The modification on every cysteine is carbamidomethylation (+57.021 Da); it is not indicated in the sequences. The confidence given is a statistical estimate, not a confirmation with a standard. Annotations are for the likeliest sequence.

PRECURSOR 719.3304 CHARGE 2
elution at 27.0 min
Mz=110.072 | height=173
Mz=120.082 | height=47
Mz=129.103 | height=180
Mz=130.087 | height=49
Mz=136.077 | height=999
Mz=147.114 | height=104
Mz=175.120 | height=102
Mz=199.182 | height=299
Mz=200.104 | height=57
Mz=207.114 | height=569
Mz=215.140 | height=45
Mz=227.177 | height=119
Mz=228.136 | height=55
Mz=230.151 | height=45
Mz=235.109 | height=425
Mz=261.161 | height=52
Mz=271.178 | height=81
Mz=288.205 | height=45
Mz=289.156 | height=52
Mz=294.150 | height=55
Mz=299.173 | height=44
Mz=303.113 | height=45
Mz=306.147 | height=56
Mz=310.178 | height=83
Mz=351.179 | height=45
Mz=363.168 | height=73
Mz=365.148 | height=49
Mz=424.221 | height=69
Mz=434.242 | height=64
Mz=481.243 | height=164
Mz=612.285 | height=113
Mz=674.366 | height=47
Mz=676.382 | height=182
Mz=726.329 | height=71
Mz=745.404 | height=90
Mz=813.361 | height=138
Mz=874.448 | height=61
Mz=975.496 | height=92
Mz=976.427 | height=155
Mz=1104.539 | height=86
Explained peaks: 147.114 y1 +K; 310.178 y2 +Y; 424.221 y3 +N; 481.243 y4 +G; 612.285 y5 +M; 726.329 y6 +N; 813.361 y7 +S; 976.427 y8 +Y; 235.109 b2 +YA; 306.147 b3 +A; 363.168 b4 +G; 129.103 y1-H2O; 130.087 y1-NH3; 207.114 a2; 200.104 AAG internal; 228.136 AGV internal; 299.173 AAGV internal; 303.113 NMG internal; 365.148 YSN internal; 136.077 Y immonium
Putative peptide: YAAGVYSNMGNYK
Confidence: almost certain
Modifications: none
Molecular formula: C64H92N16O20S
Calculated monoisotopic mass: 1436.6395 Da
Matched intensity: 66%
Bonds covered: 11 of 12
Residues whose order the peaks leave open: Y1-A2

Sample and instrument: Biological source: Homo sapiens. Sample details: clinical group: histologically normal; time: adult; material: monocytes; extract: basic reversed-phase peptide fractionation; method: basic reversed-phase fractionation, LTQ Orbitrap Velos; fraction: 04. Spectra were acquired by HCD fragmentation.